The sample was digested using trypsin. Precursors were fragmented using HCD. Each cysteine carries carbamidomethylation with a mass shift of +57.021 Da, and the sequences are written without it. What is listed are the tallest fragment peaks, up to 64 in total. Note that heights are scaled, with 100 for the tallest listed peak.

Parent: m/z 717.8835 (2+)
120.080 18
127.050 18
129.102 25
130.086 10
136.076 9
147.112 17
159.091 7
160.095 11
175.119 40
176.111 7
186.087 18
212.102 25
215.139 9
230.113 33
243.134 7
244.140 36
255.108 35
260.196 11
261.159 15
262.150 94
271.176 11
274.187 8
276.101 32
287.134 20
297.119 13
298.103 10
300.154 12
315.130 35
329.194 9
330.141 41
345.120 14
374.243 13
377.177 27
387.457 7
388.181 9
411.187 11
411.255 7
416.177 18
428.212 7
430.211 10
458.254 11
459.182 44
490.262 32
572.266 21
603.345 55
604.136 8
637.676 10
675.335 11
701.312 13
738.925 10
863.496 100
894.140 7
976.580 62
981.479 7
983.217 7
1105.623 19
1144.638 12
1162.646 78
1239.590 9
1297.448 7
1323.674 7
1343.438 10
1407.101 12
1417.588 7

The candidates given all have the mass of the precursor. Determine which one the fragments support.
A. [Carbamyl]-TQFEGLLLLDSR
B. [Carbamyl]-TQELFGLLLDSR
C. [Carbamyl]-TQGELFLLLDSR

Answer C: [Carbamyl]-TQGELFLLLDSR.

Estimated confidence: 0.99
Labelled peaks:
175.119 → y1
262.150 → y2
377.177 → y3
490.262 → y4
603.345 → y5
863.496 → y7
976.580 → y8
1105.623 → y9
1162.646 → y10
330.141 → b3
459.182 → b4
572.266 → b5
244.140 → y2-H2O
1144.638 → y10-H2O
255.108 → b2-H2O
186.087 → int QG
215.139 → int EL-CO
243.134 → int EL
261.159 → int LF
297.119 → int QGE-H2O
300.154 → int GEL
315.130 → int QGE
374.243 → int LFL
428.212 → int QGEL
120.080 → immonium F